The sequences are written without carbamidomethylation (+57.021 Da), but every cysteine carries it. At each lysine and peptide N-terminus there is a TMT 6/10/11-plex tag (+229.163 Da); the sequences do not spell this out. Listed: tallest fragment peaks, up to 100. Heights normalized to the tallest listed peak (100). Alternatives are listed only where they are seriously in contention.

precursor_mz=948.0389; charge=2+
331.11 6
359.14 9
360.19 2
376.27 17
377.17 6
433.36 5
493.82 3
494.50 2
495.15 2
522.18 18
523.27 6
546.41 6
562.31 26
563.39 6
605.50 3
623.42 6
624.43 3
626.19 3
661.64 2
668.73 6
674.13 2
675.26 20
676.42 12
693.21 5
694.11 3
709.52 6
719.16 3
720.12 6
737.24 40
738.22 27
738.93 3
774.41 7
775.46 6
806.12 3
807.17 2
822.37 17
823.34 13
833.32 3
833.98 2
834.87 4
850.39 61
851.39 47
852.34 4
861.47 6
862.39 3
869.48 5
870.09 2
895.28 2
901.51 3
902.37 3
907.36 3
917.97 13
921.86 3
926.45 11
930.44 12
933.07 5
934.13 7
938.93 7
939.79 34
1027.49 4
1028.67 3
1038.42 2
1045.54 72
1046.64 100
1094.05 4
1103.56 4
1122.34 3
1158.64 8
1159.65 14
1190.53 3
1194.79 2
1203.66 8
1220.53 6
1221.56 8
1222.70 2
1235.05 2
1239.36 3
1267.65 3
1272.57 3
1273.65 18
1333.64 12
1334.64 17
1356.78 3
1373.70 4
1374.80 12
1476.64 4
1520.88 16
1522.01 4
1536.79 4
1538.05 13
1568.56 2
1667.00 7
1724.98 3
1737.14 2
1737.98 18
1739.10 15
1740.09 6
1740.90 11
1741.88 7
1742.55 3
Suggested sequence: EYTNLPSSVLWK (near certain, 99%)
PTMs: only the fixed ones | Precursor mass error: +1.4 ppm | Explained intensity: 45% | Cleavages seen: 9 of 11 | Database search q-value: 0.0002 | Precursor neutral mass: 1894.063 Da | Residues whose order the peaks leave open: T3-N4, P6-S7
Matched peaks: 331.11 -> a(1), 359.14 -> b(1), 360.19 -> b(1) isotope, 376.27 -> y(1), 377.17 -> y(1) isotope, 522.18 -> b(2), 562.31 -> y(2), 563.39 -> y(2) isotope, 675.26 -> y(3), 676.42 -> y(3) isotope, 737.24 -> b(4), 774.41 -> y(4), 822.37 -> a(5), 833.32 -> b(5)-NH3, 850.39 -> b(5), 861.47 -> y(5), 862.39 -> y(5) isotope, 930.44 -> b(6)-NH3 or y(6)-H2O, 938.93 -> parent-H2O++, 939.79 -> parent-NH3++, 1027.49 -> y(7)-H2O, 1028.67 -> y(7)-H2O isotope, 1045.54 -> y(7), 1103.56 -> b(8)-H2O, 1158.64 -> y(8), 1203.66 -> b(9)-NH3, 1220.53 -> b(9), 1333.64 -> b(10), 1356.78 -> y(10)-NH3, 1373.70 -> y(10), 1536.79 -> y(11)

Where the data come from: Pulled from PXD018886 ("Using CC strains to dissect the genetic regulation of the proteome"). This one is from Mus musculus. The peptides come from proteins digested with trypsin. Acquired on Orbitrap Fusion Lumos with CID. Fragment m/z values are accurate only to about 0.5.